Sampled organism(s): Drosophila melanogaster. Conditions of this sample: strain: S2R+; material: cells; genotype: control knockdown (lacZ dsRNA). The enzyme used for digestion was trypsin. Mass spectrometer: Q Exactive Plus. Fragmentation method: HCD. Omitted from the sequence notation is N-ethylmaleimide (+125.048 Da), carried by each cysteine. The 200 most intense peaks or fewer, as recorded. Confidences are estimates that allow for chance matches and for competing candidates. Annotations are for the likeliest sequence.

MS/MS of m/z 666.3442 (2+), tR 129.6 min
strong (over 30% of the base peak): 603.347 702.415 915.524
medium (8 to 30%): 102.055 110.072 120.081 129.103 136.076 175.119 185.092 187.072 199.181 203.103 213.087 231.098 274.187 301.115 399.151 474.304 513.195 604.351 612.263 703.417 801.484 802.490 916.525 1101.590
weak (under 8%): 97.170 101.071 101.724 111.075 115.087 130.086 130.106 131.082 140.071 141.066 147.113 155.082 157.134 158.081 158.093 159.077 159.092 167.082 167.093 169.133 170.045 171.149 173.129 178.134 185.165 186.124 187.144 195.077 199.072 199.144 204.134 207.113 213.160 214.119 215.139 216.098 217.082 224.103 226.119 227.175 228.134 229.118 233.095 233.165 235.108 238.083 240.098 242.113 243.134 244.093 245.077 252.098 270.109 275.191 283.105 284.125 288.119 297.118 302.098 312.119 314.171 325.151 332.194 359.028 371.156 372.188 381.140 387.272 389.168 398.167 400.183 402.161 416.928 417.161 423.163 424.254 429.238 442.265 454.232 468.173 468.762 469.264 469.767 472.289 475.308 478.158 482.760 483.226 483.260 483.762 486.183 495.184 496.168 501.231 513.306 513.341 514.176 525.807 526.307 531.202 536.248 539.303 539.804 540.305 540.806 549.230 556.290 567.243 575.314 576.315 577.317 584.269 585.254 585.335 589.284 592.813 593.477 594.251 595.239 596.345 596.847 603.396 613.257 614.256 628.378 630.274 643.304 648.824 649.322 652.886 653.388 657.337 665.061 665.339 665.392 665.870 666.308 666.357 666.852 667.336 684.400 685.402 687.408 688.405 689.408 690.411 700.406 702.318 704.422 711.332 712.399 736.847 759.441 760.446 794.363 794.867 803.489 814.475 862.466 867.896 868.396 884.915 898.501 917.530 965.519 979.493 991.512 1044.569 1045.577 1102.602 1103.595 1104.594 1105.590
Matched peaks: 102.055 [a1], 131.082 [int(TG-28)], 141.066 [int(TG-18)], 158.093 [y1-17], 159.077 [int(TG)], 171.149 [int(VV-28)], 175.119 [y1], 185.165 [int(IV-28)], 186.124 [int(NV-28)], 187.072 [int(GE)], 199.072 [int(ES-18)], 199.144 [int(VV)], 203.103 [a2], 213.087 [b2-18], 213.160 [int(IV)], 214.119 [int(NV)], 216.098 [int(EN-28)], 217.082 [int(ES)], 229.118 [int(VE)], 231.098 [b2], 244.093 [int(EN)], 270.109 [b3-18], 274.187 [y2], 275.191 [y2 iso1], 283.105 [int(GEN-18)], 288.119 [b3], 301.115 [int(GEN)], 387.272 [y3], 389.168 [a4], 399.151 [b4-18], 400.183 [int(GENV)], 402.161 [int(TGEN)], 417.161 [b4], 429.238 [int(VESI)], 474.304 [y4], 475.308 [y4 iso1], 513.195 [b5-18], 514.176 [b5-17], 531.202 [b5], 585.335 [y5-18], 592.813 [y11-18^2+], 603.347 [y5], 604.351 [y5 iso1], 612.263 [b6-18], 630.274 [b6], 657.337 [precursor-18^2+], 684.400 [y6-18], 685.402 [y6-18 iso1], 702.415 [y6], 703.417 [y6 iso1], 704.422 [y6 iso2], 711.332 [b7-18], 801.484 [y7], 802.490 [y7 iso1], 803.489 [y7 iso2], 898.501 [y8-17], 915.524 [y8], 916.525 [y8 iso1], 917.530 [y8 iso2], 1044.569 [y9], 1045.577 [y9 iso1], 1101.590 [y10], 1102.602 [y10 iso1]
Top hit: ETGENVVESIVR (very strong, 99%)
PTMs: none
Monoisotopic mass: 1330.6729 Da
Explained intensity: 56%
Backbone bonds with an ion: 10 of 11
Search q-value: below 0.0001
Protein's organism: Drosophila melanogaster
Precursor neutral mass: 1330.674 Da
Residues the ladder does not order: E1-T2